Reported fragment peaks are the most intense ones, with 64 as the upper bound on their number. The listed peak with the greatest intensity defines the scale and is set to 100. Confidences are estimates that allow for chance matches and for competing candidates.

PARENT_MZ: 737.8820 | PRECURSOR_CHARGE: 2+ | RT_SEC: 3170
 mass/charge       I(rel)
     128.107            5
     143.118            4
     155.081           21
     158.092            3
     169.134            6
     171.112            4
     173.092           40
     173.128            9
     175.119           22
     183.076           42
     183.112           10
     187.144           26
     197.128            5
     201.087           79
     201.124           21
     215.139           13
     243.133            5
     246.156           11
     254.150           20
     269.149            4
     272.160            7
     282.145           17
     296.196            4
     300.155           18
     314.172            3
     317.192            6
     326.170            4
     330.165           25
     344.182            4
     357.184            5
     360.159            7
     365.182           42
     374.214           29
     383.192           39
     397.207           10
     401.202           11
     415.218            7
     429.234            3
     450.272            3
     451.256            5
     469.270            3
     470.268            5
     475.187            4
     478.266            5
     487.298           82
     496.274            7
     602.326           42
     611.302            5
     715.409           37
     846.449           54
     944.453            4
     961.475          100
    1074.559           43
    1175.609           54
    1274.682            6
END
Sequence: EAVTLDMLDLGAAR
Confidence in the match: 99%
Mods: none | Theoretical neutral mass: 1473.7497 Da | Bonds covered: 12 of 13 | Species: Mus musculus | Precursor neutral mass: 1473.749 Da | Peptide ends: one end was not made by the enzyme | Residues the ladder does not order: E1-A2
Peak assignments: internal-AV-CO 143.118, y1-NH3 158.092, internal-AV 171.112, a2 173.092, internal-VT-CO 173.128, y1 175.119, b2-H2O 183.076, internal-VT-H2O 183.112, internal-TL-CO 187.144, internal-TL-H2O 197.128, b2 201.087, internal-VT 201.124, internal-TL 215.139, y2 246.156, a3 272.160, b3-H2O 282.145, b3 300.155, y3 317.192, internal-TLD 330.165, y4-NH3 357.184, internal-LDM 360.159, y4 374.214, b4-H2O 383.192, b4 401.202, y8-NH3^2 415.218, internal-VTLD 429.234, y5-NH3 470.268, internal-DMLD 475.187, y5 487.298, b5-H2O 496.274, y6 602.326, b6-H2O 611.302, y7 715.409, y8 846.449, y9-NH3 944.453, y9 961.475, y10 1074.559, y11 1175.609, y12 1274.682

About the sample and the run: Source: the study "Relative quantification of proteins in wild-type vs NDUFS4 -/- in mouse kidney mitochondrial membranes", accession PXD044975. This sample is of Mus musculus origin. Recorded for this sample: material: kidney mitochondrial membranes; genotype: wild type; health: healthy; time: age 4-5 weeks. The protein sample was treated with trypsin for digestion. Mass spectrometer: Q Exactive HF. Fragmentation method: HCD.